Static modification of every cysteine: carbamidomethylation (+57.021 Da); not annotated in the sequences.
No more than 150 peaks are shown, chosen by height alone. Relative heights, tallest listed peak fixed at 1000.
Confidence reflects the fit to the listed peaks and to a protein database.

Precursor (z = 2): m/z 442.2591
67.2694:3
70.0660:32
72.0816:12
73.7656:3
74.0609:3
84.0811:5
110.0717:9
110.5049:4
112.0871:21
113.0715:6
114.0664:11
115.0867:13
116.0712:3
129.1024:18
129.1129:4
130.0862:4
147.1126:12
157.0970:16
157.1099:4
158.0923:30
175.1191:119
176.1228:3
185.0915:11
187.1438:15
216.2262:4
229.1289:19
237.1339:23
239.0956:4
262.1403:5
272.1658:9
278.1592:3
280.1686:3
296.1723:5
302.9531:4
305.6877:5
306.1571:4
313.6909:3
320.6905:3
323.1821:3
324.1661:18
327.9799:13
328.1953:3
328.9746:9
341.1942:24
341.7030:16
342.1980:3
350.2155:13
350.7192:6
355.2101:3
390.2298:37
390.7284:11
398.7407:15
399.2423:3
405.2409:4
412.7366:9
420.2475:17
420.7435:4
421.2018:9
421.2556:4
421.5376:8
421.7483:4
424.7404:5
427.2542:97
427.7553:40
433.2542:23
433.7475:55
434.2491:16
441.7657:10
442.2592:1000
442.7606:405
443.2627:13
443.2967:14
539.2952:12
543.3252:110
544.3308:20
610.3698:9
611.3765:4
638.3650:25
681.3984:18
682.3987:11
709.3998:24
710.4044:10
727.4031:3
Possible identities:
1. SPRPTVAR | 0.99
Mods: none
Molecular formula: C37H66N14O11
Calculated mass: 882.5035 Da
Mass error: +0.1 ppm
Backbone bonds with an ion: 6 of 7
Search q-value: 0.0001
Source protein: Methyltransferase type 11 domain-containing protein (FRAAL0865, Q0RSD1)
Protein positions: 139-146
Species: Frankia alni
Precursor neutral mass: 882.504 Da
Fragment matches: 442.2592 parent²⁺; 442.7606 parent²⁺ M+1; 175.1191 y1; 543.3252 y5; 433.7475 parent-NH3²⁺; 390.2298 y7-NH3²⁺; 70.0660 immonium P; 158.0923 y1-NH3; 638.3650 b6; 341.1942 b3; 709.3998 b7; 433.2542 parent-H2O²⁺; 112.0871 immonium R-NH3; 544.3308 y5 M+1; 229.1289 y2-NH3; 324.1661 b3-NH3; 434.2491 parent-NH3²⁺ M+1; 157.0970 a2; 341.7030 y6-NH3²⁺; 398.7407 y7²⁺; 350.2155 y6²⁺; 443.2627 parent²⁺ M+2; 72.0816 immonium V; 539.2952 b5; 185.0915 b2; 390.7284 y7-NH3²⁺ M+1; 710.4044 b7 M+1; 272.1658 y5²⁺; 610.3698 a6; 350.7192 y6²⁺ M+1; 157.1099 y1-H2O; 611.3765 a6 M+1; 129.1129 immonium R; 399.2423 y7²⁺ M+1; 355.2101 int. RPT; 342.1980 b3 M+1; 328.1953 y3-NH3; 176.1228 y1 M+1; 323.1821 b3-H2O; 74.0609 immonium T

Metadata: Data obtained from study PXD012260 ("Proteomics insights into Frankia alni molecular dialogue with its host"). The biological source of the sample is Frankia alni ACN14a. Sample conditions: strain: ACN14a. Digestion of the proteins employed trypsin. Source instrument: Q Exactive.